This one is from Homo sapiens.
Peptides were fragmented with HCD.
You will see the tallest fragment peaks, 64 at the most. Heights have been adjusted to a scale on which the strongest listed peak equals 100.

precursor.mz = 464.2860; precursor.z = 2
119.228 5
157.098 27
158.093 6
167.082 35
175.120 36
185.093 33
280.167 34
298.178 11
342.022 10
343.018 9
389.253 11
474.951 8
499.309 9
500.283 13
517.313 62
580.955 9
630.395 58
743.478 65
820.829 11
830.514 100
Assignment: PSLIQTIR
Estimated probability: 0.99
Mods: none | Formula: C41H74N12O12 | Error: +2.7 ppm | Share of listed intensity explained: 89% | From protein: Protein O-linked-mannose beta-1,4-N-acetylglucosaminyltransferase 2 (POMGNT2, Q8NAT1) | Taxon: Homo sapiens | Neutral mass: 926.557 Da
Fragment annotation:
m/z 157.098: a2
m/z 158.093: y1-17
m/z 167.082: b2-18
m/z 175.120: y1
m/z 185.093: b2
m/z 280.167: b3-18
m/z 298.178: b3
m/z 389.253: y3
m/z 500.283: y4-17
m/z 517.313: y4
m/z 630.395: y5
m/z 743.478: y6
m/z 830.514: y7